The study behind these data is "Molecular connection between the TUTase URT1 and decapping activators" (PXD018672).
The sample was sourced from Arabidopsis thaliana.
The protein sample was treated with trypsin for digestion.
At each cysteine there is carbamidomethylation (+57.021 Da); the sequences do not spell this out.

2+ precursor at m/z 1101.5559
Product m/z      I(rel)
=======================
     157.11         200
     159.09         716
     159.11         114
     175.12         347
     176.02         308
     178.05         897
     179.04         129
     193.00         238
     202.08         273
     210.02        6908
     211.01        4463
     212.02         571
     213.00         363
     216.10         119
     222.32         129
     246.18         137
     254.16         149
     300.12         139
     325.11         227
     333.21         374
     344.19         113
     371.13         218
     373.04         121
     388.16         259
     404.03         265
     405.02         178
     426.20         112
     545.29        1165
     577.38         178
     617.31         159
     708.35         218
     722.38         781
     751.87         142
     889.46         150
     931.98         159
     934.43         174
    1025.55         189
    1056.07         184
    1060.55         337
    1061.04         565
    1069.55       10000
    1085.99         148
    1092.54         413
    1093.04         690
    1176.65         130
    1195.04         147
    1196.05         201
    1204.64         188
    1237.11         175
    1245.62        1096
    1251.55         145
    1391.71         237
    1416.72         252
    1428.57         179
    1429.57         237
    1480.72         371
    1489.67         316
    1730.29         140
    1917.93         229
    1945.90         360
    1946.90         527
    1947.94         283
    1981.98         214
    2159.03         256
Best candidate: RPPILPCLQEM[Oxidation]EPTYSVR
Match confidence: probable, 90%
Mass error: -0.0 ppm; Share of listed intensity explained: 36%; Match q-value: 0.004; Neutral mass: 2201.097 Da; Order taken from the database: R1-P2, P3-L5, P6-E10, M11-E12, P13-V17
Annotation: 175.12 (y1) | 722.38 (y6) | 254.16 (b2) | 577.38 (b5) | 1204.64 (b10) | 1480.72 (b12) | 157.11 (y1-H2O) | 344.19 (y3-NH3) | 1981.98 (y17-CH4SO) | 1416.72 (b12-CH4SO) | 1176.65 (a10) | 1069.55 (p-CH4SO^2) | 1092.54 (p-H2O^2) | 1093.04 (p-NH3^2)